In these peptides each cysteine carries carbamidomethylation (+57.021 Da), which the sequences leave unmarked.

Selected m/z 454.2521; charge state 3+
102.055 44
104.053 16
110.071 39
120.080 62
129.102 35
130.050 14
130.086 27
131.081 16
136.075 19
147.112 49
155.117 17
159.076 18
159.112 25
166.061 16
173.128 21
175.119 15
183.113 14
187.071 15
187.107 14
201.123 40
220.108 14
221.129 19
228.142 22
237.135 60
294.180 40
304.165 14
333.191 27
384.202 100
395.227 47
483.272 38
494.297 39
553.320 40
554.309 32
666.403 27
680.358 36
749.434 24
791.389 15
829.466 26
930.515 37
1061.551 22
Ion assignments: 104.05 M immonium, 110.07 H immonium, 136.08 Y immonium, 173.13 a2+, 175.12 y1+, 183.11 b2-H2O+, 201.12 b2+, 553.32 y4+, 666.40 y5+, 829.47 y6+, 930.52 y7+, 1061.55 y8+
Candidate sequences:
1. LSVMTYLHQLR, probability 99%
Elemental formula: C61H101N17O16S; Calculated mass: 1359.7333 Da; Matched intensity: 27%; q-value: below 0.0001; Organism: Mytilus edulis; Precursor neutral mass: 1359.734 Da; Residues the ladder does not order: L1-S2, H8-L10

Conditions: The sample was obtained from Mytilus edulis. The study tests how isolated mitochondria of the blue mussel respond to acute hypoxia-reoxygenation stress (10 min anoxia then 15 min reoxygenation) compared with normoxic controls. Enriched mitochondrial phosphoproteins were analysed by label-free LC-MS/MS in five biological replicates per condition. Sample conditions: material: digestive gland mitochondria; extract: phosphoprotein enrichment; treatment: hypoxia-reoxygenation (10 min anoxia, 15 min reoxygenation). Cleaved with trypsin. The experiment used Q Exactive as its mass spectrometer.